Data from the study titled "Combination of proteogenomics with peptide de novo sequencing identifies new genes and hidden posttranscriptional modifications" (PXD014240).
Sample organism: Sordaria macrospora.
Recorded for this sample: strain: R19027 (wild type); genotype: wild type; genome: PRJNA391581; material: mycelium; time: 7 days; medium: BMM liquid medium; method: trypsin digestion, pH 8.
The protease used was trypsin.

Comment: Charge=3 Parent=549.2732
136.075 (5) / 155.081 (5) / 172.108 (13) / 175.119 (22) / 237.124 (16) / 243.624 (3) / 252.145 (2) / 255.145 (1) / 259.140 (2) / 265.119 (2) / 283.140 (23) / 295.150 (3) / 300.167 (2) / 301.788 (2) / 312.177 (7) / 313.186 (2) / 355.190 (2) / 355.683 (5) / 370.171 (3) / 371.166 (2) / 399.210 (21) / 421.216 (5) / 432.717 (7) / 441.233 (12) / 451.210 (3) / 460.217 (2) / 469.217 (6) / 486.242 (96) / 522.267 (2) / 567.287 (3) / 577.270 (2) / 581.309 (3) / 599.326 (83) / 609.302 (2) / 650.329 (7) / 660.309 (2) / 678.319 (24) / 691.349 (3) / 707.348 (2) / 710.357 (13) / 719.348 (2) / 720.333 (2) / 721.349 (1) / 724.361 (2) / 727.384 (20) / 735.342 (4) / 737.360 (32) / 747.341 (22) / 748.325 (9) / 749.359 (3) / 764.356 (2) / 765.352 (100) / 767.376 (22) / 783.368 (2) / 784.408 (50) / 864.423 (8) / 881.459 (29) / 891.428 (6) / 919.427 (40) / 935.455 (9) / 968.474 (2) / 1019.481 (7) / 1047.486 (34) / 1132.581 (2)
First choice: TYREQSPGQLSSHR
Confidence in the match: almost certain
Chemical formula: C68H108N24O24; Monoisotopic mass: 1644.7968 Da; Mass error: +0.6 ppm; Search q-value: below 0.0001; Precursor neutral mass: 1644.798 Da; Order taken from the database: T1-Y2, E4-Q5
Fragment assignments: 136.075 imm Y; 155.081 internal PG; 175.119 y1; 237.124 a2; 243.624 y4²⁺; 265.119 b2; 283.140 internal PGQ; 295.150 y2-NH3; 300.167 y5²⁺; 312.177 y2; 355.190 y6-H2O²⁺; 355.683 y6-NH3²⁺; 370.171 internal QSPG; 399.210 y3; 421.216 b3; 432.717 y8-NH3²⁺; 441.233 y8²⁺; 451.210 b8-H2O²⁺; 460.217 b8²⁺; 469.217 y4-NH3; 486.242 y4; 577.270 internal YREQ; 581.309 y5-H2O; 599.326 y5; 650.329 a5; 660.309 b5-H2O; 678.319 b5; 691.349 y12²⁺; 710.357 y6-NH3; 727.384 y6; 737.360 a6; 747.341 b6-H2O; 748.325 b6-NH3; 765.352 b6; 767.376 y7-NH3; 784.408 y7; 881.459 y8; 891.428 a8; 919.427 b8; 1047.486 b9